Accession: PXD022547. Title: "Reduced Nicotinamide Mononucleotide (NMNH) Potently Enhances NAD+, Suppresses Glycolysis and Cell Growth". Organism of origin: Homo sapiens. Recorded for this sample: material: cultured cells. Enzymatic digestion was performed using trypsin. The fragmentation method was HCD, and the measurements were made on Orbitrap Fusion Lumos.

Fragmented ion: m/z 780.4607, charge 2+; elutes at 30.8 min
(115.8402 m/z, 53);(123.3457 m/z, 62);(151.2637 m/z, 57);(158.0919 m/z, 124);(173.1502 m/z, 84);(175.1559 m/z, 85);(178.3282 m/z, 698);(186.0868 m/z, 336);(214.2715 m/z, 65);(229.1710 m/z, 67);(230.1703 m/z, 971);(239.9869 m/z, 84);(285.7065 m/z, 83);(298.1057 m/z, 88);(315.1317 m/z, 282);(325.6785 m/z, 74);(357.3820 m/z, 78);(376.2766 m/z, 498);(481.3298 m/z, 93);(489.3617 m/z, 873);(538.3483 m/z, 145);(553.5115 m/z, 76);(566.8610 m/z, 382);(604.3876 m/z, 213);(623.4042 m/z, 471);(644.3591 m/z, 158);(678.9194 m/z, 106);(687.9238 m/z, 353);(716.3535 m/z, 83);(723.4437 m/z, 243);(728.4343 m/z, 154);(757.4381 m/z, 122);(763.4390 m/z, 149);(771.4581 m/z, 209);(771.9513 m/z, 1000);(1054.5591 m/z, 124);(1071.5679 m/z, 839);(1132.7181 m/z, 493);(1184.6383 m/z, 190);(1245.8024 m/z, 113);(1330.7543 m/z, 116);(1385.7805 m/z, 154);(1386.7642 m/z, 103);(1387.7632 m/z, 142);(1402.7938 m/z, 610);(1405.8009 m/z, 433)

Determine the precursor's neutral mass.
With 1.00728 as the proton mass, (m/z − 1.00728) × 2 = 1558.907 Da.

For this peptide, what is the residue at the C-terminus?
K, that is, lysine.

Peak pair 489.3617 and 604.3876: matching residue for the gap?
Measured gap 115.0259 versus residue mass 115.0269: a match to aspartate (D).

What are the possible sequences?
NAEIGNK(+229.16)DIK(+229.16)
Confidence: 0.99

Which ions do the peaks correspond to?
a2 at 158.0919, b2 at 186.0868, cleaved tag at 230.1703, b3-NH3 at 298.1057, b3 at 315.1317, y1 at 376.2766, y2 at 489.3617, y5^2 at 538.3483, y6^2 at 566.8610, y3 at 604.3876, y7^2 at 623.4042, internal-GNK(+229.16)D at 644.3591, y8-H2O^2 at 678.9194, y8^2 at 687.9238, y9^2 at 723.4437, prec-H2O^2 at 771.4581, prec-NH3^2 at 771.9513, b8 at 1071.5679, y6 at 1132.7181, b9 at 1184.6383, y7 at 1245.8024

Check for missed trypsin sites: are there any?
The sequence shows 1: after K7.

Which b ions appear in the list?
b2, b3, b8 and b9.

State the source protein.
Dolichyl-diphosphooligosaccharide--protein glycosyltransferase subunit STT3B (STT3B, Q8TCJ2), residues 743 to 752.